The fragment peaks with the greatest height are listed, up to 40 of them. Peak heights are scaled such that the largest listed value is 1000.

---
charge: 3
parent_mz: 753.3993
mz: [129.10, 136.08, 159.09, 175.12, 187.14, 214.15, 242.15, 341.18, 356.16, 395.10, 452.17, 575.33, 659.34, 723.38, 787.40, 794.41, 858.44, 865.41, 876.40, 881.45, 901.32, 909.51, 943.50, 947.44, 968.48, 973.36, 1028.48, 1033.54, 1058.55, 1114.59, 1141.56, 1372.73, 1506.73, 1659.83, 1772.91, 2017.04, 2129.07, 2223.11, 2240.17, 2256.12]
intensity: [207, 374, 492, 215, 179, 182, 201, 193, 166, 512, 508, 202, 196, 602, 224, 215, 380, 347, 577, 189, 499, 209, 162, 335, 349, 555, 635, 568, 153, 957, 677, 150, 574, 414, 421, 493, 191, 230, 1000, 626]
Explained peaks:
* 175.12 = y_1+ +R
* 659.34 = y_6+
* 787.40 = y_7+ +Q
* 858.44 = y_8+ +A
* 1058.55 = y_10+ +SL
* 1659.83 = y_15+
* 1772.91 = y_16+ +L
* 943.50 = y_17++ +L
* 2017.04 = y_18+ +M
* 242.15 = b_2+ +QL
* 356.16 = b_3-NH3+
* 1033.54 = b_19-H2O++
* 214.15 = a_2+
Top hit: QLMLLSEEKQSLAQENAGLR
Probability: 0.90
Chemical formula: C95H164N28O33S
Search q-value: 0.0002
Protein match: Protein Hook homolog 2 (HOOK2, Q96ED9)
Location: 200-219

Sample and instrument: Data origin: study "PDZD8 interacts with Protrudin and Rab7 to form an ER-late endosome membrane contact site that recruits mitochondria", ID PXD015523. Sample: Homo sapiens. Recorded for this sample: strain: HCT116; material: cells; treatment: DSP crosslinking; extract: immunoprecipitation, on-bead tryptic digest. Protease for the digest: trypsin. Note that the instrument was Q Exactive Plus. Multiply charged fragments may be listed at their singly charged m/z, since the data were charge-deconvoluted.